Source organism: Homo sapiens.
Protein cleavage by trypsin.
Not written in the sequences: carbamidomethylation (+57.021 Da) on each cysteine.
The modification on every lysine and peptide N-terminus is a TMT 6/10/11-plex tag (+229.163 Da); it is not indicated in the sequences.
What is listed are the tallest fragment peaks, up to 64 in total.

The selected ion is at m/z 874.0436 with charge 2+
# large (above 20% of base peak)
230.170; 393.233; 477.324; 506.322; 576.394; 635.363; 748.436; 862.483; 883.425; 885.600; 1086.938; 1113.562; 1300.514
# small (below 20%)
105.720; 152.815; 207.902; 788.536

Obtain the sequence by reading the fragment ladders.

The precursor, m/z 874.0436 with charge state 2+, has neutral mass 1746.073 Da.

y series, C-terminal end first, starting from the mass of water plus a proton (19.018):
y2 477.324: +458.306 = possibly K(+229.16) + T (order not shown)
y3 576.394: +99.070 = V
y5 788.536: +212.142 = possibly L/I + V (order not shown)
y6 885.600: +97.064 = P
Whole peptide (MH+) minus the last y ion: 861.48 = a gap, left open

b-ion ladder, read starting at the N-terminus, from a single proton (1.007):
b1 393.233: +392.226 = Y with the terminal +229.16
b2 506.322: +113.089 = L/I
b3 635.363: +129.041 = E
b4 748.436: +113.073 = L/I
b5 862.483: +114.047 = N

The steps fix YLELNP{212.142}V{458.306}, where a mass stands for residues that they leave open. Any L could be I.

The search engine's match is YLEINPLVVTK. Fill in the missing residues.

212.142 Da is LV, whose residues add up to 212.152.
458.306 Da is TK[TMT6plex], whose residues add up to 458.306.
Its calculated mass is 1746.070 Da, and the precursor gives 1746.073.

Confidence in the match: near certain
Fragment ions:
| m/z | ion |
|---|---|
| 230.170 | whole tag |
| 393.233 | b1 |
| 477.324 | y2 |
| 506.322 | b2 |
| 576.394 | y3 |
| 635.363 | b3 |
| 748.436 | b4 |
| 788.536 | y5 |
| 862.483 | b5 |
| 885.600 | y6 |